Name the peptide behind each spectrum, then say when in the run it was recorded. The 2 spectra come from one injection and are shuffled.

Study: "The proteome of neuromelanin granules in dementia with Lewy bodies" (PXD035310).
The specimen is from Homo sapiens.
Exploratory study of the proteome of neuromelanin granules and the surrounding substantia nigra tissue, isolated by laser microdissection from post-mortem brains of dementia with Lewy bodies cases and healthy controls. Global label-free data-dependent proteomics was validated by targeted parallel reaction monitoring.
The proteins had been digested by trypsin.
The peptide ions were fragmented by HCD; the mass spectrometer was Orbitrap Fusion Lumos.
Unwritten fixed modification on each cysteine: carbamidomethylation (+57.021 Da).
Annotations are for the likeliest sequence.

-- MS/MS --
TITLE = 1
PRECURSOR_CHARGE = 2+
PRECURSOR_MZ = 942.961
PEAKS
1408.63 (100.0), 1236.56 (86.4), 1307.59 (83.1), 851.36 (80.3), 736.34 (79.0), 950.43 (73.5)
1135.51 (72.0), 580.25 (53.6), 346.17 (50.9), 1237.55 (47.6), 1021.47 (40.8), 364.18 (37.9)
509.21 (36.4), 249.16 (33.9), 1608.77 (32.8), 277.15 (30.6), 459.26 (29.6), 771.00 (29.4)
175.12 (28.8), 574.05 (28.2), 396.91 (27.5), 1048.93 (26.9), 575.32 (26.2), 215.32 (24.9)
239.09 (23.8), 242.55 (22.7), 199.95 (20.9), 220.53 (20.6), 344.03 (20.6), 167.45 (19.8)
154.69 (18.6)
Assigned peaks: 175.12 [y(1)], 249.16 [a(2)], 277.15 [b(2)], 346.17 [b(3)-H2O], 364.18 [b(3)], 459.26 [b(4)-H2O], 509.21 [y(4)], 580.25 [y(5)], 736.34 [y(7)], 851.36 [y(8)], 950.43 [y(9)], 1021.47 [y(10)], 1135.51 [y(11)], 1236.56 [y(12)], 1307.59 [y(13)], 1408.63 [y(14)], 1608.77 [y(16)]
Likeliest peptide: IYSITATNAVDGVASSCR (0.99)
Elution time: 59.8 minutes

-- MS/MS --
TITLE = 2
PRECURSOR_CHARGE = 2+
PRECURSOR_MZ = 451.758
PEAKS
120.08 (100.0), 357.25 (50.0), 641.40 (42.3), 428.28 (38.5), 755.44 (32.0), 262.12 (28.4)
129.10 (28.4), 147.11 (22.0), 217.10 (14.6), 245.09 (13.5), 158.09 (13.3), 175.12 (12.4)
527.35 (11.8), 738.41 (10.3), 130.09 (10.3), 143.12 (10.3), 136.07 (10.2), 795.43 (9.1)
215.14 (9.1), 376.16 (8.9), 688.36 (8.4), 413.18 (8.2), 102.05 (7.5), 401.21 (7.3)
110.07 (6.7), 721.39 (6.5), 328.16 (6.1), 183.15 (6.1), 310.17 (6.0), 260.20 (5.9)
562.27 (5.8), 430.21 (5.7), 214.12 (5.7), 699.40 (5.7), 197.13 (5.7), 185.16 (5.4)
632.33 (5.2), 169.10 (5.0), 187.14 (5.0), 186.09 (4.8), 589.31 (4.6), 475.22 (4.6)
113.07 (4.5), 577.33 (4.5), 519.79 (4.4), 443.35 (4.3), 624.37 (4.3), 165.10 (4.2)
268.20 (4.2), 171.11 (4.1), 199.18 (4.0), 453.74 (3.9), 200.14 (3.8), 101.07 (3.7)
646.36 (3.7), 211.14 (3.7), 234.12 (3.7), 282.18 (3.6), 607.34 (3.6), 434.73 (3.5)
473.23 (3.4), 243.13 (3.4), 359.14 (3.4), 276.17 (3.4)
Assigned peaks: 120.08 [immonium F], 129.10 [y(1)-H2O], 130.09 [y(1)-NH3], 143.12 [internal VA-CO], 147.11 [y(1)], 169.10 [internal AP], 171.11 [internal VA], 183.15 [internal PL-CO], 211.14 [internal PL], 214.12 [internal NV], 234.12 [a(2)], 245.09 [b(2)-NH3], 260.20 [y(2)], 262.12 [b(2)], 282.18 [internal APL], 328.16 [internal NNV], 357.25 [y(3)], 359.14 [b(3)-NH3], 376.16 [b(3)], 428.28 [y(4)], 475.22 [b(4)], 527.35 [y(5)], 624.37 [y(6)-NH3], 641.40 [y(6)], 738.41 [y(7)-NH3], 755.44 [y(7)]
Likeliest peptide: FNNVAPLK (0.99)
Elution time: 32.3 minutes